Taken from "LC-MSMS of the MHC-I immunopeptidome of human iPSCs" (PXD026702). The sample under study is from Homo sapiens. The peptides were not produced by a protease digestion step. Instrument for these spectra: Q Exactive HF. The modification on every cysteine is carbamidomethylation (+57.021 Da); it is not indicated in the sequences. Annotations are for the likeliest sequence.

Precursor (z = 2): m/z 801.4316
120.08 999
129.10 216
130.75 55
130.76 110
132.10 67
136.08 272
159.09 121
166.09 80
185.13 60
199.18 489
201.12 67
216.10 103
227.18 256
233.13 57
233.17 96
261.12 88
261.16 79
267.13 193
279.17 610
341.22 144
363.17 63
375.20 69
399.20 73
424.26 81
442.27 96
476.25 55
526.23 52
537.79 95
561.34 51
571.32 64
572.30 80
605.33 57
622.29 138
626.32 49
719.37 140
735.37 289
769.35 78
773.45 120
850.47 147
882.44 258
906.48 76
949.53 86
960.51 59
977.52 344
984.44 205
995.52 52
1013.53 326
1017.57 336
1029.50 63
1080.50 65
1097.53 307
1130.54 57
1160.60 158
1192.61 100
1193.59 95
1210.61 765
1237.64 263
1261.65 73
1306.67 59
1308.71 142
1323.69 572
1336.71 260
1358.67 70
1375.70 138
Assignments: 132.10 = y(1)+ +L; 279.17 = y(2)+ +F; 850.47 = y(7)+; 1013.53 = y(8)+ +Y; 1160.60 = y(9)+ +F; 1261.65 = y(10)+ +T; 1375.70 = y(11)+ +N; 227.18 = b(2)+ +II; 341.22 = b(3)+ +N; 442.27 = b(4)+ +T; 1210.61 = b(10)+; 1323.69 = b(11)+ +I; 261.16 = y(2)-H2O+; 995.52 = y(8)-H2O+; 1358.67 = y(11)-NH3+; 424.26 = b(4)-H2O+; 571.32 = b(5)-H2O+; 735.37 = b(6)-NH3+; 1192.61 = b(10)-H2O+; 1193.59 = b(10)-NH3+; 1306.67 = b(11)-NH3+; 199.18 = a(2)+; 216.10 = internal NT; 363.17 = internal NTF; 476.25 = internal INTF; 526.23 = internal NTFY; 120.08 = imm. F; 136.08 = imm. Y
ID: IINTFYSNKEIFL (almost certain)
Molecular formula: C77H116N16O21
Calculated mass: 1600.8501 Da
Mass error: -0.9 ppm
Matched intensity: 58%
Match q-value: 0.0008
Neutral mass: 1600.849 Da
Residues the ladder does not order: S7-E10